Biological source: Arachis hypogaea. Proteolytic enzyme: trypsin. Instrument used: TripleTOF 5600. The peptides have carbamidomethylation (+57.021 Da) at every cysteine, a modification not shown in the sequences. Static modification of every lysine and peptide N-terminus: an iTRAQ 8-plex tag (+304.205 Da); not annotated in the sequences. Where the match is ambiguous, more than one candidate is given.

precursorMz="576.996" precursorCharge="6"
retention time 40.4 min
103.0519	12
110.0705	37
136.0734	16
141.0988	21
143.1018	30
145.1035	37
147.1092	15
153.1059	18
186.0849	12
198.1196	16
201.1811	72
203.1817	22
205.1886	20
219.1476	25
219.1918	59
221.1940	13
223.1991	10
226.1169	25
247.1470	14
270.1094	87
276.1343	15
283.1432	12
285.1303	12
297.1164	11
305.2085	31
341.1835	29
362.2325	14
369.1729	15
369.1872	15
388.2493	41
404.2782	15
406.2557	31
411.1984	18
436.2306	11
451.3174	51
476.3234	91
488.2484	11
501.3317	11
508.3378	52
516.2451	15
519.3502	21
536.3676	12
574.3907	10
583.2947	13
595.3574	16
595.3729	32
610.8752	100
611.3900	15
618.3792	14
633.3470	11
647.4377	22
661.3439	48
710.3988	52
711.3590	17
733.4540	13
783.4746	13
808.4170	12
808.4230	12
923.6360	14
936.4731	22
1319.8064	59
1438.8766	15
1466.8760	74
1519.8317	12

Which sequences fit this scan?
* TLKPGDVFVFPQGQLHFQVN(+0.98)SGK [95%]

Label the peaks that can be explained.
{"451.32": "y1", "508.34": "y2", "595.37": "y3", "710.40": "y4", "1519.83": "y11", "406.26": "b1", "519.35": "b2", "476.32": "b3++", "610.88": "b6++", "1319.81": "b7", "1466.88": "b8", "783.47": "b9++", "501.33": "b2-H2O", "923.64": "a3", "1438.88": "a8", "270.11": "PGD internal", "369.17": "PGDV internal", "411.20": "PQGQ internal", "436.23": "GQLH internal", "516.25": "PGDVF internal", "661.34": "PQGQLH internal", "110.07": "imm. H"}

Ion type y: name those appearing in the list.
y1, y2, y3, y4 and y11.